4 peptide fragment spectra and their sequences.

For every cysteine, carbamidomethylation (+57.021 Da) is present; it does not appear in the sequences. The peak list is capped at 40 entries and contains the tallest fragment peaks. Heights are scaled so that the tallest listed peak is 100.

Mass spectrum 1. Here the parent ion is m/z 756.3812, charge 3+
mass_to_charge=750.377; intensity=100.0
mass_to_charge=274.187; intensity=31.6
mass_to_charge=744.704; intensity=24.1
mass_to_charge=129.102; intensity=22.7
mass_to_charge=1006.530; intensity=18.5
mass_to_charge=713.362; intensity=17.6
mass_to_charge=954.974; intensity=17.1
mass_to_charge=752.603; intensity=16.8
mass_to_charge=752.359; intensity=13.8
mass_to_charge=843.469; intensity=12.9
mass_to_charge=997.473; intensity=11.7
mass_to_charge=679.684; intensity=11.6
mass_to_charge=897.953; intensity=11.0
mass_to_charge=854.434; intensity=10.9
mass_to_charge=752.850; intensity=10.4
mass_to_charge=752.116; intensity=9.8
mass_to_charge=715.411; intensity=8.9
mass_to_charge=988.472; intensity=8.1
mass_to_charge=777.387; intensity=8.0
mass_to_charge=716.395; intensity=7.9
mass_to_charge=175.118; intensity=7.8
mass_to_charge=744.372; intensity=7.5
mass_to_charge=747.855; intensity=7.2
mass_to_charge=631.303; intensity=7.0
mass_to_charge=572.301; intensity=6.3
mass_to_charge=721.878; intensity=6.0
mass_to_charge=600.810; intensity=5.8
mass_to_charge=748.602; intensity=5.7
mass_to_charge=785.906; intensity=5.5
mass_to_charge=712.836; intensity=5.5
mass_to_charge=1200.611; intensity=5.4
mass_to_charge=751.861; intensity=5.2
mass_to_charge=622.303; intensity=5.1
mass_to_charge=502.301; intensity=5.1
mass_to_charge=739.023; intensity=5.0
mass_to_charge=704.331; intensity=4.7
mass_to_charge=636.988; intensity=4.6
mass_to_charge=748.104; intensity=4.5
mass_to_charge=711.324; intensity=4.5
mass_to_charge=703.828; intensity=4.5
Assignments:
mz,ion
175.118,y1 +R
274.187,y2 +V
502.301,y4 +VE
715.411,y6 +NV
843.469,y7 +Q
1006.530,y8 +Y
572.301,y9++ +H
1200.611,y10 +G
600.810,y10++
721.878,y12++ +NK
785.906,y13++ +Q
854.434,y14++ +H
897.953,y15++ +S
954.974,y16++ +N
636.988,y16+++
679.684,y17+++ +K
631.303,b11++
712.836,b12++ +Y
997.473,b17++
713.362,y12-NH3++
777.387,y13-NH3++
622.303,b11-H2O++
703.828,b12-H2O++
704.331,b12-NH3++
988.472,b17-H2O++
750.377,parent-H2O+++
First choice: ETKNSHQNKGHYQNVVEVR [0.99]
Mods: none
Formula: C95H151N33O32
Calculated mass: 2266.1203 Da
Mass error: +0.7 ppm
Bond coverage: 14 of 18
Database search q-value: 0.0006
Species: Homo sapiens
Precursor neutral mass: 2266.122 Da

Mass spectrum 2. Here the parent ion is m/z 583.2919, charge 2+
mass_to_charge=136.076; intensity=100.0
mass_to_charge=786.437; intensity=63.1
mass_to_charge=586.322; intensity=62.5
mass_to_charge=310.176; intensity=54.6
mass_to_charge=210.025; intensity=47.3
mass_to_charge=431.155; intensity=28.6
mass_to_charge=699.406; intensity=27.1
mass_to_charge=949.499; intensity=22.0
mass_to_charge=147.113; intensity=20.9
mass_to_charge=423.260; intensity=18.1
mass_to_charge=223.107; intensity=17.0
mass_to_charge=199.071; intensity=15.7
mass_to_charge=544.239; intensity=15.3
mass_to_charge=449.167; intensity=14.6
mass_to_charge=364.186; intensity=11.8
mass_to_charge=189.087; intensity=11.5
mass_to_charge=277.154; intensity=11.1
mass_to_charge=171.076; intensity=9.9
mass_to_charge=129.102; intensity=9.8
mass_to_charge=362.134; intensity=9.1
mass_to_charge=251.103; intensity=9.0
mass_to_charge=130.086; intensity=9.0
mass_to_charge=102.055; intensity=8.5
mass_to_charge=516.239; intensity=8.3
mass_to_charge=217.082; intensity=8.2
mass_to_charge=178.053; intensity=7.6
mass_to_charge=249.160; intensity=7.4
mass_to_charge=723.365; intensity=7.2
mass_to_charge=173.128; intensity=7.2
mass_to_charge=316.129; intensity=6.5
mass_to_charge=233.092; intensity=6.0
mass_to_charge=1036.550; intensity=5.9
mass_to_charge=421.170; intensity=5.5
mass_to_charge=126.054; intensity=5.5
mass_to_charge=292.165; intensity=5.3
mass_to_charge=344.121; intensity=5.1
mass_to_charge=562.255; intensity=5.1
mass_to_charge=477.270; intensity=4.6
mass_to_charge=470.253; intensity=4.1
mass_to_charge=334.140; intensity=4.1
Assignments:
mz,ion
147.113,y1 +K
310.176,y2 +Y
423.260,y3 +I
586.322,y4 +Y
699.406,y5 +I
786.437,y6 +S
949.499,y7 +Y
217.082,b2 +ES
129.102,y1-H2O
130.086,y1-NH3
292.165,y2-H2O
199.071,b2-H2O
362.134,b3-H2O
449.167,b4-H2O
562.255,b5-H2O
102.055,a1
189.087,a2
223.107,internal SY-CO
233.092,internal SY-H2O
249.160,internal IY-CO
251.103,internal SY
277.154,internal IY
364.186,internal YSI
477.270,internal SIYI
136.076,imm Y
First choice: ESYSIYIYK [0.99]
Mods: none
Formula: C56H80N10O17
Calculated mass: 1164.5703 Da
Mass error: -0.9 ppm
Bond coverage: 7 of 8
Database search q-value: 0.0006
Species: Homo sapiens
Precursor neutral mass: 1164.569 Da

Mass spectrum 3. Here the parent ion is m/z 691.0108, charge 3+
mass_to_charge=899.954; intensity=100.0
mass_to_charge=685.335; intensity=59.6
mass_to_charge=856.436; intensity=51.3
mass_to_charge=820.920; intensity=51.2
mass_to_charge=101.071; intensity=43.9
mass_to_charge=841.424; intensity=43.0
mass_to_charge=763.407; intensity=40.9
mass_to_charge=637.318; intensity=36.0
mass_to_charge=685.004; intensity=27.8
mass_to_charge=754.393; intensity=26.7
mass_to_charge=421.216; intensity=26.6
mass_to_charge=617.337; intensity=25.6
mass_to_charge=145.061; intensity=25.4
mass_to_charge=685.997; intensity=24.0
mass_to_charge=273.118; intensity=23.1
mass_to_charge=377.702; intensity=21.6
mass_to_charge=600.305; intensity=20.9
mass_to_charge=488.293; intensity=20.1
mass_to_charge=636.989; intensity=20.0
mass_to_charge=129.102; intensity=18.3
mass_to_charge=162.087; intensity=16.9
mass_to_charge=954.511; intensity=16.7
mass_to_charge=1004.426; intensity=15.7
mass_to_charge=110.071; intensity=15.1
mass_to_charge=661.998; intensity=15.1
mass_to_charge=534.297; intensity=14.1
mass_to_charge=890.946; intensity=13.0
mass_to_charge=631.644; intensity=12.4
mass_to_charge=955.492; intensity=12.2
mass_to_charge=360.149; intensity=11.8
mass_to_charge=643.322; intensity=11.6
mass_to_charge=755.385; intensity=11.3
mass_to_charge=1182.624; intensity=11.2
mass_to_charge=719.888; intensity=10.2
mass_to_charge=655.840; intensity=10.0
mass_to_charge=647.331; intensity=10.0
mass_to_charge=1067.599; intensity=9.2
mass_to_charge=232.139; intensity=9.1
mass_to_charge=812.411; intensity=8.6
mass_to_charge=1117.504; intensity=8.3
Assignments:
mz,ion
232.139,y2 +GR
488.293,y4 +QK
617.337,y5 +E
754.393,y6 +H
377.702,y6++
841.424,y7 +S
421.216,y7++
954.511,y8 +L
1067.599,y9 +L
534.297,y9++
1182.624,y10 +D
655.840,y11++ +Q
719.888,y12++ +K
763.407,y13++ +S
820.920,y14++ +D
856.436,y15++ +A
899.954,y16++ +S
661.998,y18+++ +GQ
145.061,b2 +SG
273.118,b3 +Q
360.149,b4 +S
1004.426,b10
1117.504,b11 +L
600.305,y5-NH3
647.331,y11-NH3++
812.411,y14-NH3++
890.946,y16-H2O++
685.004,parent-H2O+++
685.335,parent-NH3+++
101.071,imm Q
110.071,imm H
First choice: SGQSADSKQDLLSHEQKGR [0.99]
Mods: none
Formula: C83H139N29O33
Calculated mass: 2070.0090 Da
Mass error: +0.8 ppm
Bond coverage: 16 of 18
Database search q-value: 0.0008
Species: Homo sapiens
Precursor neutral mass: 2070.011 Da

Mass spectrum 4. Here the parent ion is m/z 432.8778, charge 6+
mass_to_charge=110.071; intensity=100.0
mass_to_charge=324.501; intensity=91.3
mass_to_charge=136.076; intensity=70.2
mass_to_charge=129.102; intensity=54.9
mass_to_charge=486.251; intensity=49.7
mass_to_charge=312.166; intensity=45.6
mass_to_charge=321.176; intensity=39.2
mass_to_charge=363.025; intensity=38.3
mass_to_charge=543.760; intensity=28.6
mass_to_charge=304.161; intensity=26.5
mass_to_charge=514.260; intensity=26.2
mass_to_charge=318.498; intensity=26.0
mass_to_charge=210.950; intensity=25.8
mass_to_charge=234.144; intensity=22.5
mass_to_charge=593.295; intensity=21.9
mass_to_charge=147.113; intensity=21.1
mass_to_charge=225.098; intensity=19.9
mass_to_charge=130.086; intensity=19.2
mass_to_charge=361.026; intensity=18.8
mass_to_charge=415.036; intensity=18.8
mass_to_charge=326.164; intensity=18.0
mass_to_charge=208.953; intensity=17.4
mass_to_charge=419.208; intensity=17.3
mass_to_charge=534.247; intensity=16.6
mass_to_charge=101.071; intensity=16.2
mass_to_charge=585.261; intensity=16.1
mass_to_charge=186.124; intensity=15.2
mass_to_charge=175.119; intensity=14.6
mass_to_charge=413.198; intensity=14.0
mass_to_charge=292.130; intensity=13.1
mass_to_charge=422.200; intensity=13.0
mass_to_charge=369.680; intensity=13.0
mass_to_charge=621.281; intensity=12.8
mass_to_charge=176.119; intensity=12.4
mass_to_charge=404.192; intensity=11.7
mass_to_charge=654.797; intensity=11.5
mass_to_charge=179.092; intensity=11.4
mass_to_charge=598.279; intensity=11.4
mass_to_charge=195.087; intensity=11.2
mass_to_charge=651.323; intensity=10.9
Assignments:
mz,ion
147.113,y1 +K
234.144,y2 +S
321.176,y3 +S
486.251,y8++
324.501,y8+++
543.760,y9++ +D
593.295,y10++ +V
654.797,b11++
129.102,y1-H2O
130.086,y1-NH3
225.098,b4-H2O++
186.124,internal KG
195.087,internal GH
292.130,internal YQ
514.260,internal VREE
101.071,imm Q
110.071,imm H
136.076,imm Y
First choice: NSHQNKGHYQNVVDVREEHSSK [0.90]
Mods: none
Formula: C107H166N38O38
Calculated mass: 2591.2225 Da
Mass error: +0.2 ppm
Bond coverage: 7 of 21
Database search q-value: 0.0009
Species: Homo sapiens
Precursor neutral mass: 2591.223 Da

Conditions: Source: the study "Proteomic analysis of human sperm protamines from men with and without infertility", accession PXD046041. The material is from Homo sapiens. The study assesses protamine isoforms and post-translational modifications in human sperm to find how they differ in infertile men with reduced sperm motility or low sperm count. Sperm from fertile normozoospermic men, infertile asthenozoospermic men and infertile oligoasthenoteratozoospermic men were analysed by top-down and bottom-up LC-MS. These bottom-up runs digest gel-isolated protamine bands with trypsin, chymotrypsin or elastase. The protein sample was treated with trypsin for digestion. MS/MS acquired on Orbitrap Fusion Lumos.